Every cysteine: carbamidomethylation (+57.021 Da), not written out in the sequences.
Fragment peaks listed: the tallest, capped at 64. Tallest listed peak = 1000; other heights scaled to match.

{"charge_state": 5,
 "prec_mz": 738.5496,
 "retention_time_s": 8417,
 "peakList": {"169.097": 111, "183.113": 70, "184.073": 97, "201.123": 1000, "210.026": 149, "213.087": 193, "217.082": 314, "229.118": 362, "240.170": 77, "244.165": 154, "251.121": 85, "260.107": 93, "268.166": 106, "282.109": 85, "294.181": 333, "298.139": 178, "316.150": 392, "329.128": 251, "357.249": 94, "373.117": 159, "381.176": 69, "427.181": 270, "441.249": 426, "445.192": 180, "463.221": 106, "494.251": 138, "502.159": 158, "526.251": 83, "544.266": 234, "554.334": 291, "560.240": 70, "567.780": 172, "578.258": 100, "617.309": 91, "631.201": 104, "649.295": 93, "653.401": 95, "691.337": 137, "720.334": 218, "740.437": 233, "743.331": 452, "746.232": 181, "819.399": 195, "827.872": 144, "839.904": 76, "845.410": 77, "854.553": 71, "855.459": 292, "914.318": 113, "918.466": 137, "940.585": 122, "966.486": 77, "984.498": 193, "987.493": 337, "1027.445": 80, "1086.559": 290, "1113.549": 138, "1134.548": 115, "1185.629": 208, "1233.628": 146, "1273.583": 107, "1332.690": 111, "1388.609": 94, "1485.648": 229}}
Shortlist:
- DISEVFPGIPDHLDAAVVCPAPDCEEDSVIFFK (very strong, 99%)
Modifications: only the fixed ones
Mass error: +0.1 ppm
Explained intensity: 68%
Backbone bonds with an ion: 17 of 32
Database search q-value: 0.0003
Protein's organism: Salmo salar
Order not shown by the fragments: D1-I2, P7-G8, I9-A21, F32-K33
Fragment ions: {"internal-PA": 169.097, "a2": 201.123, "internal-PD": 213.087, "internal-SE": 217.082, "b2": 229.118, "internal-VC": 260.107, "internal-PGI": 268.166, "y2": 294.181, "b3-H2O": 298.139, "b3": 316.150, "internal-CPA": 329.128, "internal-PDC": 373.117, "internal-PAPD": 381.176, "b4-H2O": 427.181, "y3": 441.249, "b4": 445.192, "internal-SEVF": 463.221, "internal-PDCE": 502.159, "b5-H2O": 526.251, "b5": 544.266, "y4": 554.334, "internal-PDHLD": 578.258, "internal-PDCEE": 631.201, "internal-PDHLDA": 649.295, "y5": 653.401, "b6": 691.337, "y6": 740.437, "y12++": 743.331, "internal-PDCEED": 746.232, "b8": 845.410, "y7": 855.459, "y8-H2O": 966.486, "y8": 984.498, "y9": 1113.549, "y10": 1273.583, "y11": 1388.609, "y12": 1485.648}

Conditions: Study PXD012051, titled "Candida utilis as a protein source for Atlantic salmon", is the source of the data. The biological source of the sample is Salmo salar. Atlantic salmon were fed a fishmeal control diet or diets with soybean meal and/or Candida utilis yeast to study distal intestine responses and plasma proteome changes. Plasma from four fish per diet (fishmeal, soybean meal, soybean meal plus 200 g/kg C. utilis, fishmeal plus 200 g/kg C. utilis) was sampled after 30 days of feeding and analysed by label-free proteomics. The sample: material: blood plasma. For digestion, trypsin was used. These spectra were measured on Q Exactive.